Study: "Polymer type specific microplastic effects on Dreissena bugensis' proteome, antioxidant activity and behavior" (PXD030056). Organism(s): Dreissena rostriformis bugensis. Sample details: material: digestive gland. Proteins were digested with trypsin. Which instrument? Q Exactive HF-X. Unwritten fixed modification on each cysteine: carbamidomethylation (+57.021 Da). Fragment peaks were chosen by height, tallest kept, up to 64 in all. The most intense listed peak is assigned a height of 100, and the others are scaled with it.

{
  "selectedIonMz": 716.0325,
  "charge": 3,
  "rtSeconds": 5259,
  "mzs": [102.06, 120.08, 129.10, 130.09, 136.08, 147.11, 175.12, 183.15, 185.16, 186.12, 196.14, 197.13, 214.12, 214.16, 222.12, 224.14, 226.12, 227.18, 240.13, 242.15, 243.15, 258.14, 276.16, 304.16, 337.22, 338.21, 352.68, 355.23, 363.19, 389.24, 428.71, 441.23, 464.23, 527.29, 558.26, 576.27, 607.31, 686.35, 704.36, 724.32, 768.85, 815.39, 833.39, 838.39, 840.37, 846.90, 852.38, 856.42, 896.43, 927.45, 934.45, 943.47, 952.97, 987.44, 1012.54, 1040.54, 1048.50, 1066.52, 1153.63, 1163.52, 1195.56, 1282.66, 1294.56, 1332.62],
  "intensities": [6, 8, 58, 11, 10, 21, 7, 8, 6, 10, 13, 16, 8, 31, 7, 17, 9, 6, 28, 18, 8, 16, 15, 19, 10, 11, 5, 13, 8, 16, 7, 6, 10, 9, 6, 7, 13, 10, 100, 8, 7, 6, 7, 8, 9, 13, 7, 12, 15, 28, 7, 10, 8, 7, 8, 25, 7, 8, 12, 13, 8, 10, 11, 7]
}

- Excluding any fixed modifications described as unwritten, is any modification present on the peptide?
  Modifications to report: none.

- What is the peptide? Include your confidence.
  QLIVGVNKMDNTEPPFSEK (99%)

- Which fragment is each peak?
  * 147.11 = y1+ +K
* 276.16 = y2+ +E
* 363.19 = y3+ +S
* 607.31 = y5+ +PF
* 304.16 = y5++
* 704.36 = y6+ +P
* 352.68 = y6++
* 934.45 = y8+ +TE
* 1048.50 = y9+ +N
* 1163.52 = y10+ +D
* 1294.56 = y11+ +M
* 768.85 = y13++ +NK
* 846.90 = y15++ +GV
* 896.43 = y16++ +V
* 952.97 = y17++ +I
* 242.15 = b2+ +QL
* 355.23 = b3+ +I
* 129.10 = y1-H2O+
* 130.09 = y1-NH3+
* 258.14 = y2-H2O+
* 686.35 = y6-H2O+
* 815.39 = y7-H2O+
* 838.39 = y15-NH3++
* 224.14 = b2-H2O+
* 337.22 = b3-H2O+
* 338.21 = b3-NH3+
* 927.45 = b17-NH3++
* 214.16 = a2+
* 186.12 = int(VN-CO)
* 214.12 = int(VN)
* 227.18 = int(LI)
* 243.15 = int(NK)
* 558.26 = int(PPFSE)
* 102.06 = imm. E
* 120.08 = imm. F

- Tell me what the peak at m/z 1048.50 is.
  The peak at m/z 1048.50 is the ion y9+, which here means the last 9 residues (NTEPPFSEK), charge 1+.

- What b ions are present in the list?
  b2 and b3.

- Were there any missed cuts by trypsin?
  It contains 1, located after K8.